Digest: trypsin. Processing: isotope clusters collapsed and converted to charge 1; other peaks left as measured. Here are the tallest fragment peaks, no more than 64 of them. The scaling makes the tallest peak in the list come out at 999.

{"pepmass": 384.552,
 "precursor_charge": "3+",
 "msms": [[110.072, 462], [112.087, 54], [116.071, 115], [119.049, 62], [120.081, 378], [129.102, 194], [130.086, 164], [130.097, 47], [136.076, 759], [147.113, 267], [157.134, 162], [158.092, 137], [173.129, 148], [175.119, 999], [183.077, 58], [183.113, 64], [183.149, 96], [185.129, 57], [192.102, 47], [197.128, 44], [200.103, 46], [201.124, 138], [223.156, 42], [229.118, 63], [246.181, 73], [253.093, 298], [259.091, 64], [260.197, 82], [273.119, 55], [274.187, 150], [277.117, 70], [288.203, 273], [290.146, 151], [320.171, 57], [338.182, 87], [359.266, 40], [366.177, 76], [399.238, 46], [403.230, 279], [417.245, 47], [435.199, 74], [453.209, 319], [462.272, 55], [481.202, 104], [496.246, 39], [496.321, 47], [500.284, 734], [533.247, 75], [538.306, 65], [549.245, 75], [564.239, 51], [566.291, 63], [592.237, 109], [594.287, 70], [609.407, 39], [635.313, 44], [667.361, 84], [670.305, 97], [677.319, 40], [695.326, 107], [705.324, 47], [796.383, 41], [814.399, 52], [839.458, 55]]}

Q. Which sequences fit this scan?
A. LAQDDLHIVK (0.99)

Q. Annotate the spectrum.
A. Imm-H at 110.072 | y1-H2O at 129.102 | y1-NH3 at 130.086 | y1 at 147.113 | a2 at 157.134 | b2 at 185.129 | y2 at 246.181 | y3 at 359.266 | y4 at 496.321 | y5 at 609.407 | y7 at 839.458

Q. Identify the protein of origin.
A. Large ribosomal subunit protein uL4m (LOC118265283, A0A9R0CYQ0, Spodoptera frugiperda), residues 175 to 184; the same sequence is also encoded elsewhere (other genes: 2).